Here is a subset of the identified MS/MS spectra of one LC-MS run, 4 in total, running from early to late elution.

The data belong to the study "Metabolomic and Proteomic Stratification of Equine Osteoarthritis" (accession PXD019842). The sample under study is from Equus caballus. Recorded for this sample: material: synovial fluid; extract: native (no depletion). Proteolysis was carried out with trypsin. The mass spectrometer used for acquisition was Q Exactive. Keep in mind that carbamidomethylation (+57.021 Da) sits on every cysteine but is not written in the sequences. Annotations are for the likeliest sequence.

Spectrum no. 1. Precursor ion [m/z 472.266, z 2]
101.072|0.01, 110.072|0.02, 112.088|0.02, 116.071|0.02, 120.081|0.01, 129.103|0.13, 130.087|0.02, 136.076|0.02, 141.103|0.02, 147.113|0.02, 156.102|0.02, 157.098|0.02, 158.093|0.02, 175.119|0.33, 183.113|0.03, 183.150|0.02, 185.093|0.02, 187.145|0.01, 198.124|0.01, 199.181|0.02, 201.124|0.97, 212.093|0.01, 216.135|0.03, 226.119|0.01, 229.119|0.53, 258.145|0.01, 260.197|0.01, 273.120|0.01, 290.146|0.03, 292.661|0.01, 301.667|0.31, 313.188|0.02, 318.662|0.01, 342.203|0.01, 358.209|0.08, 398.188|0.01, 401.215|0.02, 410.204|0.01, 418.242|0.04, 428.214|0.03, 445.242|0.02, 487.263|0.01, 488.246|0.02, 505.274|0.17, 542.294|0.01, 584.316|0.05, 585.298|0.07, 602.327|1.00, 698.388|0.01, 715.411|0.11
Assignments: 112.088 = immonium R-NH3, 157.098 = int PS-CO, 158.093 = y1-NH3, 175.119 = y1, 185.093 = int PS, 198.124 = int SK-H2O, 201.124 = a2, 216.135 = int SK, 229.119 = b2, 273.120 = y2-NH3, 290.146 = y2, 292.661 = y5-H2O²⁺, 301.667 = y5²⁺, 313.188 = int PSK, 342.203 = b3, 358.209 = y6²⁺, 401.215 = y3-NH3, 418.242 = y3, 428.214 = int PSKD, 487.263 = y4-H2O, 488.246 = y4-NH3, 505.274 = y4, 584.316 = y5-H2O, 585.298 = y5-NH3, 602.327 = y5, 698.388 = y6-NH3, 715.411 = y6
Leading candidate: DLLPSKDR (prob. 0.99)
Mods: none | Theoretical neutral mass: 942.5134 Da | Share of listed intensity explained: 89%

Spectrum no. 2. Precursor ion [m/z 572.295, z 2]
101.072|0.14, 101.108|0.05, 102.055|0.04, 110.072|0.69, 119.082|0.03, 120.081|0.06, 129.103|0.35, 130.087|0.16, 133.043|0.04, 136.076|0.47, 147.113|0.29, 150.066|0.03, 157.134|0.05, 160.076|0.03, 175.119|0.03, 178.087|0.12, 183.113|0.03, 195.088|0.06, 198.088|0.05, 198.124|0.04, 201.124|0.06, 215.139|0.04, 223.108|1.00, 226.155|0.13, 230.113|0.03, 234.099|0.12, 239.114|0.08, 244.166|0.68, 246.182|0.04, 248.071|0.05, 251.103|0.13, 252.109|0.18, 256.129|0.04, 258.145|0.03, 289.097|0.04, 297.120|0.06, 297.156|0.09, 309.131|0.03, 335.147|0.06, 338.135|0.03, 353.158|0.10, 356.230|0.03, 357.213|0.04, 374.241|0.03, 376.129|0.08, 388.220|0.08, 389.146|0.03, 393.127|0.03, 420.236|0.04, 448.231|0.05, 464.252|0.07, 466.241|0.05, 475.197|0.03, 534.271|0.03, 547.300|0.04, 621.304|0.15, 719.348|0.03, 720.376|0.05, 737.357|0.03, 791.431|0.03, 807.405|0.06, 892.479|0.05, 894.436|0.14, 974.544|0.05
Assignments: 101.108 = immonium K, 110.072 = immonium H, 129.103 = y1-H2O, 130.087 = y1-NH3, 136.076 = immonium Y, 147.113 = y1, 195.088 = int GH, 215.139 = int TL, 226.155 = y2-H2O, 234.099 = b3-H2O, 239.114 = int HT, 244.166 = y2, 252.109 = b3, 335.147 = b4-H2O, 353.158 = b4, 448.231 = b5-H2O, 464.252 = y4, 466.241 = b5, 547.300 = b6-H2O, 719.348 = b8-H2O, 737.357 = b8, 791.431 = y7, 892.479 = y8
Leading candidate: GGHTLVDGYPK (prob. 0.99)
Mods: none | Theoretical neutral mass: 1142.5720 Da | Share of listed intensity explained: 54%
Likely also present: SYSSVSCQVK/2 at m/z 572.77, with 246.182 = y2, 251.103 = b2, 338.135 = b3, 374.241 = y3, 534.271 = y4, 621.304 = y5, 720.376 = y6, 807.405 = y7, 894.436 = y8

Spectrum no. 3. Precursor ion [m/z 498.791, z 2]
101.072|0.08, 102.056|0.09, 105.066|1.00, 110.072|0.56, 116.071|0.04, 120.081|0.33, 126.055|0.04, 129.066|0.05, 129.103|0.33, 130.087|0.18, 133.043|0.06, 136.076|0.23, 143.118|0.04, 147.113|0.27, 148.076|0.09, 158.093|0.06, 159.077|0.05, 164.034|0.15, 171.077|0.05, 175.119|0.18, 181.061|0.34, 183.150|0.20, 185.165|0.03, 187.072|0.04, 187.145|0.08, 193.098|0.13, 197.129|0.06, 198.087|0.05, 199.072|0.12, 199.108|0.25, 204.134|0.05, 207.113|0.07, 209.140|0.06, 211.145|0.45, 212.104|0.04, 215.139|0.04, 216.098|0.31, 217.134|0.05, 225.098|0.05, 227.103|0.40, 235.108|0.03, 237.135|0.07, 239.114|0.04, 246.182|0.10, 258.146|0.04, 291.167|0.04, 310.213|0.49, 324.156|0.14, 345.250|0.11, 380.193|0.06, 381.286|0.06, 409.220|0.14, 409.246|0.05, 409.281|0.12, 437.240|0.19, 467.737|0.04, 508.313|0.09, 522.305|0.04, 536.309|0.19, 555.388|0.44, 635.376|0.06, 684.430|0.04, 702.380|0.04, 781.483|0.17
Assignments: 101.072 = immonium Q, 102.056 = immonium E, 129.103 = y1-H2O, 130.087 = y1-NH3, 147.113 = y1, 198.087 = b2-H2O, 199.072 = b2-NH3, 216.098 = b2, 246.182 = y2, 345.250 = y3, 555.388 = y5, 684.430 = y6, 781.483 = y7
Leading candidate: SQPEPLVVK (prob. 0.99)
Mods: none | Theoretical neutral mass: 995.5651 Da | Share of listed intensity explained: 24%

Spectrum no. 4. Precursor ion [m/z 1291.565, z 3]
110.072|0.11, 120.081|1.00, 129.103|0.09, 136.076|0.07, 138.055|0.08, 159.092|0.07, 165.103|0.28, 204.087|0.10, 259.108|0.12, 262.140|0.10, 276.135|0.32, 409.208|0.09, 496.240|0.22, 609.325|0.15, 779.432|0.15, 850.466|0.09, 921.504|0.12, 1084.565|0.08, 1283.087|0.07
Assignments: 110.072 = immonium H, 120.081 = immonium F, 129.103 = y1-H2O, 136.076 = immonium Y, 159.092 = immonium W, 259.108 = b2-NH3, 262.140 = y2, 276.135 = b2, 409.208 = y3, 496.240 = y4, 609.325 = y5, 779.432 = y7, 850.466 = y8, 921.504 = y9, 1084.565 = y10
Leading candidate: FQEDTCYGDAGSAFVIHDEEDDTWYAAGILSFDK (prob. 0.90)
Mods: only the fixed ones | Theoretical neutral mass: 3871.6472 Da | Share of listed intensity explained: 84%